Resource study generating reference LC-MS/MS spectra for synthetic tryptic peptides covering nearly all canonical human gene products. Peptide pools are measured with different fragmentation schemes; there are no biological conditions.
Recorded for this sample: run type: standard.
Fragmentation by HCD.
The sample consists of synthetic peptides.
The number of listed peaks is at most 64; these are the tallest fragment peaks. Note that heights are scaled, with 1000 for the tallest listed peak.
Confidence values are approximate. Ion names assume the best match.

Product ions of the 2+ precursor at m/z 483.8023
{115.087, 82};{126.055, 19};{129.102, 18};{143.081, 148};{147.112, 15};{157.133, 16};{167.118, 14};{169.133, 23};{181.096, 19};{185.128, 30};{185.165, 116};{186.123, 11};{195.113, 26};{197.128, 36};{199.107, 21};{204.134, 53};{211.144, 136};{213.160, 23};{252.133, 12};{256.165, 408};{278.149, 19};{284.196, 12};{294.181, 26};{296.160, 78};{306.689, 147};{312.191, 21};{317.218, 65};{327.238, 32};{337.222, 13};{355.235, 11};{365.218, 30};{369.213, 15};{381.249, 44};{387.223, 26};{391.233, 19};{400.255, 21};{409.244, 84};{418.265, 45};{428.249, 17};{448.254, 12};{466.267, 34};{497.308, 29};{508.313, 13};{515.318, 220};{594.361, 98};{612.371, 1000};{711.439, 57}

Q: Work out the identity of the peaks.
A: 147.112 [y1 +K] | 204.134 [y2 +G] | 317.218 [y3 +L] | 418.265 [y4 +T] | 515.318 [y5 +P] | 612.371 [y6 +P] | 306.689 [y6²⁺] | 711.439 [y7 +V] | 143.081 [b2 +AA] | 256.165 [b3 +L] | 355.235 [b4 +V] | 129.102 [y1-H2O] | 186.123 [y2-H2O] | 400.255 [y4-H2O] | 497.308 [y5-H2O] | 594.361 [y6-H2O] | 337.222 [b4-H2O] | 115.087 [a2] | 327.238 [a4] | 157.133 [int(AL-CO)] | 167.118 [int(PP-CO)] | 169.133 [int(VP-CO)] | 181.096 [int(PT-H2O)] | 185.128 [int(AL)] | 185.165 [int(LV-CO)] | 195.113 [int(PP)] | 197.128 [int(VP)] | 199.107 [int(PT)] | 213.160 [int(LV)] | 278.149 [int(PPT-H2O)] | 284.196 [int(ALV)] | 294.181 [int(VPP)] | 296.160 [int(PPT)] | 312.191 [int(PTL)] | 369.213 [int(PTLG)] | 381.249 [int(ALVP)] | 409.244 [int(PPTL)] | 466.267 [int(PPTLG)]

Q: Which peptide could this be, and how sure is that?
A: AALVPPTLGK, 0.99

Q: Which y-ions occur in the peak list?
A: y1, y2, y3, y4, y5, y6 and y7.

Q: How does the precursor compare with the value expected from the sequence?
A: Calculated m/z: 483.8028; error: -1.0 ppm.

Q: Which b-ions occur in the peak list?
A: b2, b3 and b4.